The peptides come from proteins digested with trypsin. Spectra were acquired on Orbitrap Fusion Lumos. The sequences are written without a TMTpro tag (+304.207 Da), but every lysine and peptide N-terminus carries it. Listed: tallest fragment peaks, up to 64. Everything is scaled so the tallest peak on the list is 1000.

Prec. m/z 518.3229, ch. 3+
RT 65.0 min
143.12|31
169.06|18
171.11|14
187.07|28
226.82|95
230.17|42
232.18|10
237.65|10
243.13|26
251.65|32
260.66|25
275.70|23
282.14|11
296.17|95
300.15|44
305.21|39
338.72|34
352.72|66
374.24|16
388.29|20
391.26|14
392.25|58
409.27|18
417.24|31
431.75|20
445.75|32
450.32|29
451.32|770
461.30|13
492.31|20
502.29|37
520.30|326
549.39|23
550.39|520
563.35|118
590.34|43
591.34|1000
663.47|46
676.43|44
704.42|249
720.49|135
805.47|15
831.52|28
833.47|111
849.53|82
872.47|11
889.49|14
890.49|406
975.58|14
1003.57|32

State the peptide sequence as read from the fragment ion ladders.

A neutral mass of 1551.947 Da follows from the precursor at m/z 518.3229 with charge 3+.

Reading the y ions from the C-terminus, with water plus a proton (19.018) as the start:
y1 451.32: +432.30 = K(+304.21)
y2 550.39: +99.07 = V
y3 663.47: +113.08 = L/I
y4 720.49: +57.02 = G
y5 849.53: +129.04 = E
Step from the last y ion to MH+: 703.42 = residues not identified by this step

b-ion ladder, read starting at the N-terminus, from a single proton (1.007):
b1 392.25: +391.24 = S with the terminal +304.21
b2 520.30: +128.05 = Q
b3 591.34: +71.04 = A
b4 704.42: +113.08 = L/I
b5 833.47: +129.05 = E
b6 890.49: +57.02 = G
b7 1003.57: +113.08 = L/I
Difference between MH+ less water and the last b ion: 531.37 = a gap consistent with K(+304.21) + V

We match the spectrum to SQAIEGLVK, calculated mass 1551.948 Da. The masses do not tell L from I, so that choice is not read from the ladders.

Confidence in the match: 0.99
Marked peaks:
143.12 → int(GL-28)
169.06 → int(EG-18)
171.11 → int(GL)
187.07 → int(EG)
243.13 → int(IE)
275.70 → y2^2
282.14 → int(IEG-18)
300.15 → int(IEG)
305.21 → whole tag
392.25 → b1
451.32 → y1
492.31 → a2
502.29 → b2-18
520.30 → b2
550.39 → y2
563.35 → a3
591.34 → b3
663.47 → y3
676.43 → a4
704.42 → b4
720.49 → y4
805.47 → a5
831.52 → y5-18
833.47 → b5
849.53 → y5
872.47 → b6-18
890.49 → b6
975.58 → a7
1003.57 → b7